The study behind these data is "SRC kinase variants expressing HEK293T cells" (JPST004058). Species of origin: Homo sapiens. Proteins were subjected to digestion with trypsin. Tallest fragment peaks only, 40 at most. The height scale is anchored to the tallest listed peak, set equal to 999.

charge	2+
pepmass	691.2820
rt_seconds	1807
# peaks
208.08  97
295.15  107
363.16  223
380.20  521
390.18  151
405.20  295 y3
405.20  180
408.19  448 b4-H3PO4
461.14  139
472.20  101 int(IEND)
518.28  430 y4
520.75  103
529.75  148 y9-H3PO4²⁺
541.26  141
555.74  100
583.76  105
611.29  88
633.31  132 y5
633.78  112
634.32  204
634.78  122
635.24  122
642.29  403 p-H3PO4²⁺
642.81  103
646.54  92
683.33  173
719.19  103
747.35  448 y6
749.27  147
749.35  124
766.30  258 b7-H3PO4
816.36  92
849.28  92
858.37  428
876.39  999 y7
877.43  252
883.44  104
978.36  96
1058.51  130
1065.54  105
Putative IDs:
1. (-17.03)-QNS(+79.97)IENDIEEK, probability 99%
Formula: C53H85N14O27P; Theoretical neutral mass: 1380.5446 Da; Explained intensity: 45%; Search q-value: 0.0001; Protein: Nucleosome-remodeling factor subunit BPTF (BPTF, Q12830); Protein positions: 1308-1318; Species: Homo sapiens; Measured neutral mass: 1380.549 Da